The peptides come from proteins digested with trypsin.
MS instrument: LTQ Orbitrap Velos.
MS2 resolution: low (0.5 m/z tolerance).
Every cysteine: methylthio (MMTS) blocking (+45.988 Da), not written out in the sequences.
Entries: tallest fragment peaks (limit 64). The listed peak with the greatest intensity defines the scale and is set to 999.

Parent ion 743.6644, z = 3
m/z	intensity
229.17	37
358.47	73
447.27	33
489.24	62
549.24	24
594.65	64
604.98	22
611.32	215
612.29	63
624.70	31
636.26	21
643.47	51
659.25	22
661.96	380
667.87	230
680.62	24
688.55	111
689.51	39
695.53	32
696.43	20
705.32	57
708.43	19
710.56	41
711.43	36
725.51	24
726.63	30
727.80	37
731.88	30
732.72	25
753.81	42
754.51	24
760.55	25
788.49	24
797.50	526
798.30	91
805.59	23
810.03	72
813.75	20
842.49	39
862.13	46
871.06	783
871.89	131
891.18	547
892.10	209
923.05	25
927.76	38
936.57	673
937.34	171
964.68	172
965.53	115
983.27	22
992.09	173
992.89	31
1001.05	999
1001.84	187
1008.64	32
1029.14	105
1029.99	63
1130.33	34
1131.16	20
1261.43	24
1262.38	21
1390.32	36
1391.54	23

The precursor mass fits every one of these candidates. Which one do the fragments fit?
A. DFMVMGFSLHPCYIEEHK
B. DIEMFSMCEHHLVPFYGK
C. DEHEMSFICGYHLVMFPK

Chosen: B (DIEMFSMCEHHLVPFYGK).

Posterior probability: 90%
Annotation:
| m/z | ion |
|---|---|
| 1001.05 | y(16)^2 |
| 871.06 | y(14)^2 |
| 936.57 | y(15)^2 |
| 797.50 | y(13)^2 |
| 667.87 | y(16)^3 |
| 611.32 | y(5) |
| 992.09 | y(16)-18^2 |
| 688.55 | y(11)^2 |
| 810.03 | b(13)^2 |
| 612.29 | y(5)+i |
| 489.24 | b(4) |
| 753.81 | y(12)^2 |
| 710.56 | y(6) |
| 229.17 | b(2) |
| 760.55 | b(12)^2 |
| 549.24 | y(9)^2 |
| 636.26 | b(5) |